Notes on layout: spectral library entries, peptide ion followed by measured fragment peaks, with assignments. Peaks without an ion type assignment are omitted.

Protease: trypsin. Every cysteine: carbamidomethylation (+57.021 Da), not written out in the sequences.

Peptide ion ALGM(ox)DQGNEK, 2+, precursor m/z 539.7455
157.134 [10000] a_2 / 86.096 [7131] imm. L/I / 894.362 [3588] y_8 / 185.128 [3122] b_2 / 690.302 [2661] y_6 /
147.113 [2471] y_1 / 830.361 [2470] y_8-CH4SO / 129.102 [2311] y_1-H2O / 84.081 [1011] imm. K-NH3 / 130.086 [888] y_1-NH3 /
447.222 [857] y_4 / 575.277 [642] y_5 / 558.250 [625] y_5-NH3
Confidence: 99%

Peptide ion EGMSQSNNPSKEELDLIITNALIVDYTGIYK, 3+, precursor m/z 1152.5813
958.489 [10000] y_8 / 1071.573 [8433] y_9 / 1184.657 [7412] y_10 / 859.418 [6401] y_7 / 1470.784 [5762] y_13 /
823.852 [5122] b_15 2+ / 1583.863 [4321] y_14 / 1369.740 [4236] y_12 / 744.393 [3540] y_6 / 880.395 [3423] b_16 2+ /
1255.697 [3347] y_11 / 310.177 [3167] y_2 / 480.282 [2649] y_4 / 1136.542 [2546] b_21 2+ / 581.328 [1943] y_5 /
936.933 [1873] b_17 2+ / 871.888 [1785] b_16-NH3 2+ / 1872.876 [1750] b_17 / 400.220 [1703] int ITNA / 848.316 [1456] b_8 /
815.344 [1212] b_15-NH3 2+ / 871.390 [1093] b_16-H2O 2+ / 1646.685 [1017] b_15 / 1453.759 [1014] y_13-NH3 / 1696.952 [1003] y_15 /
814.852 [986] b_15-H2O 2+ / 1160.504 [966] b_11 / 1034.999 [950] b_19-H2O 2+ / 1127.541 [938] b_21-H2O 2+ / 313.187 [920] int PSK /
287.135 [912] int TNA / 1759.770 [878] b_16 / 831.298 [847] b_8-NH3
Confidence: 99%

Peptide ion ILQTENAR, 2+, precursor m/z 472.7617
86.096 [10000] imm. L/I / 199.180 [4724] a_2 / 718.347 [3770] y_6 / 590.288 [2952] y_5 / 350.671 [1945] y_6-H2O 2+ /
101.071 [1520] imm. Q / 175.119 [1482] y_1 / 227.175 [1235] b_2 / 701.326 [1151] y_6-NH3 / 700.339 [953] y_6-H2O /
831.430 [855] y_7 / 489.239 [798] y_4 / 84.044 [637] imm. E-H2O / 360.200 [637] y_3 / 242.149 [584] int LQ /
246.157 [308] y_2 / 102.055 [140] imm. E / 112.087 [112] imm. R-NH3 / 355.233 [104] b_3 / 158.093 [101] y_1-NH3
Confidence: 99%

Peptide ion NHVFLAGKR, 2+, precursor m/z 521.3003
252.108 [10000] b_2 / 691.422 [9136] y_6 / 790.484 [9136] y_7 / 235.083 [8320] b_2-NH3 / 351.177 [4310] b_3 /
464.279 [2703] y_8 2+ / 512.794 [2171] precursor-NH3 2+ / 360.235 [2155] y_3 / 175.122 [1724] y_1 / 431.273 [1724] y_4
Confidence: 99%